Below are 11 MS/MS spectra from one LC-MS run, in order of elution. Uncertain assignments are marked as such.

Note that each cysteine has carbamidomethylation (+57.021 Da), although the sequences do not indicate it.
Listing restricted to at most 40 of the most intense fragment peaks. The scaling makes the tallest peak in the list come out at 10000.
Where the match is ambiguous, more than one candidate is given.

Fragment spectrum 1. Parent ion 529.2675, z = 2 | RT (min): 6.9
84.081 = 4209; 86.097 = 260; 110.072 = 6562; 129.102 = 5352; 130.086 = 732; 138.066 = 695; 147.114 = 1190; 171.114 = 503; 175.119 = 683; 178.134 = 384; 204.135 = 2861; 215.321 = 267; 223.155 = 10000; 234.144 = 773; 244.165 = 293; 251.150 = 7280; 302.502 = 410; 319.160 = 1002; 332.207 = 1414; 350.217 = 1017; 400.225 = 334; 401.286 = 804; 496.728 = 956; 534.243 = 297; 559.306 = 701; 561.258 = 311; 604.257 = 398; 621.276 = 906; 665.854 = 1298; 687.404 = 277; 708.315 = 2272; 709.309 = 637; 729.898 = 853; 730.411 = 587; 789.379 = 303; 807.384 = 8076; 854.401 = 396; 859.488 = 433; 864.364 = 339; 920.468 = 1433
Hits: {"HIVSSSQDGK": "confident, 99%"}
Species: Nasonia vitripennis
Fragment assignments:
147.11	y1+
204.14	y2+
319.16	y3+
534.24	y5+
621.28	y6+
708.32	y7+
807.38	y8+
920.47	y9+
251.15	b2+
350.22	b3+
854.40	b8+
129.10	y1-H2O+
130.09	y1-NH3+
604.26	y6-NH3+
789.38	y8-H2O+
332.21	b3-H2O+
223.16	a2+
84.08	Imm-K-NH3
86.10	Imm-L/I
110.07	Imm-H

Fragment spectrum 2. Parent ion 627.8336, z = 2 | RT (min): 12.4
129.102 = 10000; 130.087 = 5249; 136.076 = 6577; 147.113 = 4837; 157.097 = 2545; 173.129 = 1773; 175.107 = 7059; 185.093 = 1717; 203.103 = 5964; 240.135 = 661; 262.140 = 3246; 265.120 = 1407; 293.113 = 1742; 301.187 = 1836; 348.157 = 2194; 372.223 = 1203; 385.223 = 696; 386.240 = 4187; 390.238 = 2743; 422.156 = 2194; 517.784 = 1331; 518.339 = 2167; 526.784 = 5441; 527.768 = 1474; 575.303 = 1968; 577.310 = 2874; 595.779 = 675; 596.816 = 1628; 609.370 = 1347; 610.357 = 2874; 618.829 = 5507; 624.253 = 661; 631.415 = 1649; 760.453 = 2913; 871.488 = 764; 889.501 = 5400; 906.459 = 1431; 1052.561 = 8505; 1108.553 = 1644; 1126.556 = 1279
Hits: {"TTYEEIKKDK": "confident, 99%"}
Species: Nasonia vitripennis
Fragment assignments:
147.11	y1+
262.14	y2+
390.24	y3+
631.42	y5+
760.45	y6+
889.50	y7+
1052.56	y8+
526.78	y8++
577.31	y9++
203.10	b2+
624.25	b5+
1108.55	b9+
129.10	y1-H2O+
130.09	y1-NH3+
372.22	y3-H2O+
871.49	y7-H2O+
517.78	y8-H2O++
185.09	b2-H2O+
348.16	b3-H2O+
175.11	a2+
618.83	precursor-H2O++
265.12	int(TY)
293.11	int(YE)
422.16	int(YEE)
136.08	Imm-Y

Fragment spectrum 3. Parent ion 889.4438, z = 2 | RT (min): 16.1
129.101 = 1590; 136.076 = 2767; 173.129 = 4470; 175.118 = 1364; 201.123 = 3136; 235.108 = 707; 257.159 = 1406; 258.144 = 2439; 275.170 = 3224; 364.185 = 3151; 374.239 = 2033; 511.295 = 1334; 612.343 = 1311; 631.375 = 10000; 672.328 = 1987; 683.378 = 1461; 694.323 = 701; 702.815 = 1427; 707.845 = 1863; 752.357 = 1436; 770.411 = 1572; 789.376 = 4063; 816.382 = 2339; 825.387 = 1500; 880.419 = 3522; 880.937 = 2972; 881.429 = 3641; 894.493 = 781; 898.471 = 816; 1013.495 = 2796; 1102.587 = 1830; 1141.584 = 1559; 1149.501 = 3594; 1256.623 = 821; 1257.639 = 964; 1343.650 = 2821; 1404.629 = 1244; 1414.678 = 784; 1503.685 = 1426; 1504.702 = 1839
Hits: {"SIYASDKDQSATHVQK": "confident, 99%"}
Species: Nasonia vitripennis
Fragment assignments:
275.17	y2+
374.24	y3+
511.30	y4+
612.34	y5+
683.38	y6+
770.41	y7+
898.47	y8+
1013.50	y9+
1141.58	y10+
1256.62	y11+
1343.65	y12+
672.33	y12++
1414.68	y13+
707.85	y13++
789.38	y14++
201.12	b2+
364.19	b3+
1404.63	b13+
702.82	b13++
1503.69	b14+
752.36	b14++
816.38	b15++
129.10	y1-H2O+
257.16	y2-H2O+
258.14	y2-NH3+
881.43	y8-NH3+
1149.50	b11-NH3+
173.13	a2+
880.42	precursor-H2O++
235.11	int(YA)
136.08	Imm-Y

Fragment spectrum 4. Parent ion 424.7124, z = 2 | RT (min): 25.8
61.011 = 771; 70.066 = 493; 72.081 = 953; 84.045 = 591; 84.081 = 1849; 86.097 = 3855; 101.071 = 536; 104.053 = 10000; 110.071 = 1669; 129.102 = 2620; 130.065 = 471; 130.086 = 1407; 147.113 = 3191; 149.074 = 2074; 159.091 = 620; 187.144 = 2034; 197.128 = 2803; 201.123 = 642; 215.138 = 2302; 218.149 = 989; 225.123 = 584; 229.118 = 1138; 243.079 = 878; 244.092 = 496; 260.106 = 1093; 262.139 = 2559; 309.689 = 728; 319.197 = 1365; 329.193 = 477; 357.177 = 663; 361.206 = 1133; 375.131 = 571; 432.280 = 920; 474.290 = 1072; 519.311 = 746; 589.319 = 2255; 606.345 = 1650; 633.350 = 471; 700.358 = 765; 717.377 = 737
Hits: {"MQDLVDK": "confident, 99%"}
Fragment assignments:
147.11	y1+
262.14	y2+
361.21	y3+
474.29	y4+
589.32	y5+
717.38	y6+
260.11	b2+
375.13	b3+
129.10	y1-H2O+
130.09	y1-NH3+
243.08	b2-NH3+
201.12	int(DL-CO)
229.12	int(DL)
244.09	int(QD)
357.18	int(QDL)
72.08	Imm-V
84.05	Imm-Q-NH3
84.08	Imm-K-NH3
86.10	Imm-L/I
101.07	Imm-Q
104.05	Imm-M

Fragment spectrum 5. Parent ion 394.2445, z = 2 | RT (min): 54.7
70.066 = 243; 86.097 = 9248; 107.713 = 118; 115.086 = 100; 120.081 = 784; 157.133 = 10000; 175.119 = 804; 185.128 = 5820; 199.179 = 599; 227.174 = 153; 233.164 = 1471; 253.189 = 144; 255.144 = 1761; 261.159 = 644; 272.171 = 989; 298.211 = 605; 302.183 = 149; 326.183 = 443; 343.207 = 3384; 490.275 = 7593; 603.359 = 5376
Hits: {"ALLFAPR": "confident, 99%"}
Fragment assignments:
175.12	y1+
272.17	y2+
343.21	y3+
490.28	y4+
603.36	y5+
302.18	y5++
185.13	b2+
298.21	b3+
255.14	y2-NH3+
326.18	y3-NH3+
157.13	a2+
199.18	int(LL-CO)
227.17	int(LL)
233.16	int(LF-CO)
261.16	int(LF)
70.07	Imm-P
86.10	Imm-L/I
120.08	Imm-F

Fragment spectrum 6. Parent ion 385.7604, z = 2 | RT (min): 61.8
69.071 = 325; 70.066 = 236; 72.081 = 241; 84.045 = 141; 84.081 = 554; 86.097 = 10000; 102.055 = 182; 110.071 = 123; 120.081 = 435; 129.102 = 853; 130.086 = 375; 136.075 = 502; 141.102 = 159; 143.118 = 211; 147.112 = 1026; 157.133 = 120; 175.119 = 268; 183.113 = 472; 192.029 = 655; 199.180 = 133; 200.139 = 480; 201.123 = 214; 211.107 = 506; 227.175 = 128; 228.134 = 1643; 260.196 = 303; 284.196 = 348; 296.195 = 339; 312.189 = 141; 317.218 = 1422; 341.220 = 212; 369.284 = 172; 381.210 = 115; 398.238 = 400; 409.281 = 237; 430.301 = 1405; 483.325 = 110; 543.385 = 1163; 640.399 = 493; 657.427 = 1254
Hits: {"INILGLK": "confident, 99%"}
Species: Nasonia vitripennis
Fragment assignments:
147.11	y1+
260.20	y2+
317.22	y3+
430.30	y4+
543.39	y5+
657.43	y6+
228.13	b2+
341.22	b3+
129.10	y1-H2O+
130.09	y1-NH3+
640.40	y6-NH3+
211.11	b2-NH3+
200.14	a2+
199.18	int(IL-CO)
227.18	int(IL)
284.20	int(ILG)
398.24	int(NILG)
84.08	Imm-K-NH3
86.10	Imm-L/I

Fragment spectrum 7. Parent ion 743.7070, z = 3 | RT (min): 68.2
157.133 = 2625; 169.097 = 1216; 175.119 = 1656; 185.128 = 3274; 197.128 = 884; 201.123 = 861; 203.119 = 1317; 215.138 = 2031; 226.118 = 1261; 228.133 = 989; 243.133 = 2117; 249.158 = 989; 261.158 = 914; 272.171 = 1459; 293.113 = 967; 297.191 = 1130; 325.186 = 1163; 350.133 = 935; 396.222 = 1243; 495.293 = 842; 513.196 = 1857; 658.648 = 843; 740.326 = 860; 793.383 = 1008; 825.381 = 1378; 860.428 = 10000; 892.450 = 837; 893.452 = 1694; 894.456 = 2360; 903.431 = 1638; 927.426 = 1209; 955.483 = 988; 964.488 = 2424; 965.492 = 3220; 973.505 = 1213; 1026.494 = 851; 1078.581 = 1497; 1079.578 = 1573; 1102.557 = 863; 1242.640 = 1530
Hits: {"AIAPAGVAVVVEGVHM(+15.99)CM(+15.99)VMR": "tentative, 50%", "AIAPAGVAVVVEGVHM(+15.99)CMVM(+15.99)R": "doubtful, 25%", "AIAPAGVAVVVEGVHMCM(+15.99)VM(+15.99)R": "doubtful, 15%"}
Too few site-determining ions to place the modification firmly.
Species: Nasonia vitripennis
Fragment assignments (best match):
175.12	y1+
203.12	y3++
740.33	y12++
825.38	y14++
903.43	y16++
658.65	y18+++
185.13	b2+
793.38	y14-CH4SO++
157.13	a2+
Looks chimeric with: YGYEIPVDTLCR/2 at m/z 743.35, with b4+ 513.20, y7+ 860.43, y8+ 973.51, y9+ 1102.56

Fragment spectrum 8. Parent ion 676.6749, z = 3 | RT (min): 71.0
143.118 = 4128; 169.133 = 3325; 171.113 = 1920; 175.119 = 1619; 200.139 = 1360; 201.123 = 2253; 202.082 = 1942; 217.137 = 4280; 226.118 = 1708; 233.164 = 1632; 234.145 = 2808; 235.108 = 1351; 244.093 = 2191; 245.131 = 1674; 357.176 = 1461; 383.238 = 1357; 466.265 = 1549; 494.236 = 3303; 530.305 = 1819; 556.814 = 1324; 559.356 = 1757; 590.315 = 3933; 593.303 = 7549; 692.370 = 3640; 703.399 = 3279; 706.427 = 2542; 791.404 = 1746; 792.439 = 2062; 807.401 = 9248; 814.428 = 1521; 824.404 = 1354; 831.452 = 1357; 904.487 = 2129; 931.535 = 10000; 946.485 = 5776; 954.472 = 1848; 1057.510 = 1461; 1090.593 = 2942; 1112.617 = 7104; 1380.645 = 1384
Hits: {"HQEVVVDFQDQIDQLSK": "confident, 99%"}
Species: Nasonia vitripennis
Fragment assignments:
234.15	y2+
590.32	y5+
703.40	y6+
831.45	y7+
946.49	y8+
494.24	b4+
593.30	b5+
692.37	b6+
807.40	b7+
954.47	b8+
814.43	y7-NH3+
1057.51	y9-NH3+
357.18	int(QEV)

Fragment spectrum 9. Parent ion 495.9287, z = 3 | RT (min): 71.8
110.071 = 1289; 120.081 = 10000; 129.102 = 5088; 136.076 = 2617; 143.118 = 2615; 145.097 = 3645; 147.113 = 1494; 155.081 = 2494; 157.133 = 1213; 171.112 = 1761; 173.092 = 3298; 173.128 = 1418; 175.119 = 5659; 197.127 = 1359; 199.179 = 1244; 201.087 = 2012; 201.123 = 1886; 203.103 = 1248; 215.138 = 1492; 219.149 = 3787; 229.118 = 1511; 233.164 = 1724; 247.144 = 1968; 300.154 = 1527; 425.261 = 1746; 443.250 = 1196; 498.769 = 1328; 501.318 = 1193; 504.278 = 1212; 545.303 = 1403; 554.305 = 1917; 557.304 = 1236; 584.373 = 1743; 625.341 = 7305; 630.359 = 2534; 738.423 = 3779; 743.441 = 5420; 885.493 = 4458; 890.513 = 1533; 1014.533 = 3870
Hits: {"ATEAVEFIAEHLR": "confident, 99%"}
Species: Nasonia vitripennis
Fragment assignments:
175.12	y1+
425.26	y3+
554.31	y4+
625.34	y5+
738.42	y6+
885.49	y7+
443.25	y7++
1014.53	y8+
557.30	y9++
173.09	b2+
498.77	y8-H2O++
155.08	b2-H2O+
145.10	a2+
143.12	int(AV-CO)
171.11	int(AV)
201.09	int(EA)
201.12	int(VE-CO)
229.12	int(VE)
300.15	int(EAV)
110.07	Imm-H
120.08	Imm-F

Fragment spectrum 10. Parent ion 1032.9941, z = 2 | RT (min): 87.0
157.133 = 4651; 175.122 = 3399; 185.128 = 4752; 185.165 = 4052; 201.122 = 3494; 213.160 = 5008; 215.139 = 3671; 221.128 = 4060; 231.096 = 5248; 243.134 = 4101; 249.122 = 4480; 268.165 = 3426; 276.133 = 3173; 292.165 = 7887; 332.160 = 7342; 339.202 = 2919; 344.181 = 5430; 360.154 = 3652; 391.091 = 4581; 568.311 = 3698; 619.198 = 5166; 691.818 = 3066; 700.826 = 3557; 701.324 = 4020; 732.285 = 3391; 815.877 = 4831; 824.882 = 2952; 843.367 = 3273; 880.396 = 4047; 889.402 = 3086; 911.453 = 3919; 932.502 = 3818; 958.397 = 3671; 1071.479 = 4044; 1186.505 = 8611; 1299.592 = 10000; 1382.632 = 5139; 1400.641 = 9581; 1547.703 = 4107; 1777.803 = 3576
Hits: {"YKYICDDLDLTFTELVG": "confident, 99%"}
Fragment assignments:
292.17	b2+
568.31	b4+
843.37	b6+
958.40	b7+
1071.48	b8+
1186.51	b9+
1299.59	b10+
1400.64	b11+
700.83	b11++
1547.70	b12+
824.88	b13++
1777.80	b14+
889.40	b14++
1382.63	b11-H2O+
691.82	b11-H2O++
815.88	b13-H2O++
880.40	b14-H2O++
185.17	int(LV-CO)
213.16	int(LV)
215.14	int(LT)
221.13	int(TF-CO)
231.10	int(TE)
243.13	int(EL)
249.12	int(TF)
344.18	int(TEL)
391.09	int(CDD)
701.32	b11++ isotope

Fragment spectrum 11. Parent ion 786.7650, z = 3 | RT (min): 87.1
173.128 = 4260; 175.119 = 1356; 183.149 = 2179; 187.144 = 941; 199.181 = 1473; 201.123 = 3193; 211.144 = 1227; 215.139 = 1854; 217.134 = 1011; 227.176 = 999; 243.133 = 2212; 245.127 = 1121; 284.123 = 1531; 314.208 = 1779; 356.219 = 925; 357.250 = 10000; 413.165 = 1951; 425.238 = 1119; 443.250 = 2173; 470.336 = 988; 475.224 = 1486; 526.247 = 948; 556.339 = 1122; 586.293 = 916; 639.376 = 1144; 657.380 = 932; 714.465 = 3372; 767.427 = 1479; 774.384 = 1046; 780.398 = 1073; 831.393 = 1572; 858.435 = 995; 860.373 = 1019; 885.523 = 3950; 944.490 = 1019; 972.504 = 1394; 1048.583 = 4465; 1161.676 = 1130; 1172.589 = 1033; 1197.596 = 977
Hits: {"SILELTQPADEIYGNPFIPIK": "fairly confident, 90%"}
Species: Nasonia vitripennis
Fragment assignments:
357.25	y3+
470.34	y4+
714.47	y6+
885.52	y8+
1048.58	y9+
1161.68	y10+
201.12	b2+
314.21	b3+
443.25	b4+
556.34	b5+
657.38	b6+
1197.60	b11+
425.24	b4-H2O+
639.38	b6-H2O+
767.43	b7-H2O+
173.13	a2+
183.15	int(IP-CO)
187.14	int(LT-CO)
199.18	int(IL-CO)
211.14	int(IP)
215.14	int(LT)
217.13	int(PF-CO)
227.18	int(IL)
243.13	int(LE)
245.13	int(PF)
284.12	int(PAD)
356.22	int(ILE)
413.17	int(PADE)
526.25	int(PADEI)

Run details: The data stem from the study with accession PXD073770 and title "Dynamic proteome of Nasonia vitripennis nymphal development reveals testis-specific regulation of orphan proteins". The sample was obtained from Nasonia vitripennis. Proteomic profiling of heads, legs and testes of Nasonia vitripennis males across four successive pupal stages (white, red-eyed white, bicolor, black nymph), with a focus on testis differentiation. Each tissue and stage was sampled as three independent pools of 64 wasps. Digestion enzyme: trypsin. Mass spectrometer: Q Exactive HF.